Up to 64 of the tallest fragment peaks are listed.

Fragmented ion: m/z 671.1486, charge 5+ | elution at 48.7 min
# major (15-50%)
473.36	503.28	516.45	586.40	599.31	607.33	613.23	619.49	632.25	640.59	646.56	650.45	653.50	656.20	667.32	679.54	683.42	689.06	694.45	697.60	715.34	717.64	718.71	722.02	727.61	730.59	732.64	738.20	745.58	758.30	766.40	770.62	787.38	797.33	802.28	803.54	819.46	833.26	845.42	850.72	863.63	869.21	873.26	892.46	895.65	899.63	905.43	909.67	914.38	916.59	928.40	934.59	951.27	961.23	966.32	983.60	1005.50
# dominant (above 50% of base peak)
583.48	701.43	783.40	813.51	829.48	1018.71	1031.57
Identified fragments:
934.59: y9
1031.57: y10 +P
1018.71: y19++
679.54: y19+++
473.36: b4
586.40: b5 +I
701.43: b6 +D
829.48: b7 +Q
928.40: b8 +V
683.42: b6-H2O
873.26: y16++ or b15++
Best candidate: RQSTIDQVQFIPGHHPTQHLPTGSKNEVTV
Certainty: 90%
Calculated monoisotopic mass: 3350.7120 Da; Error: -1.6 ppm; Intensity explained: 27%; Cleavages seen: 8 of 29; Source protein: Protein shisa-7 (SHISA7, A0A6J0U5H7); Residues: 487-516; Order not shown by the fragments: R1-T4, Q9-I11, P12-L20, T22-V30

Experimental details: The material is from Pogona vitticeps. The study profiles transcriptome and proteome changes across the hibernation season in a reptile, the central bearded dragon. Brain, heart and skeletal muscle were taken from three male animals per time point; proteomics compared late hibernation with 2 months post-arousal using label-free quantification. Proteins were proteolysed with trypsin. Instrument = Orbitrap Fusion Lumos. MS2 resolution: low (0.5 m/z tolerance).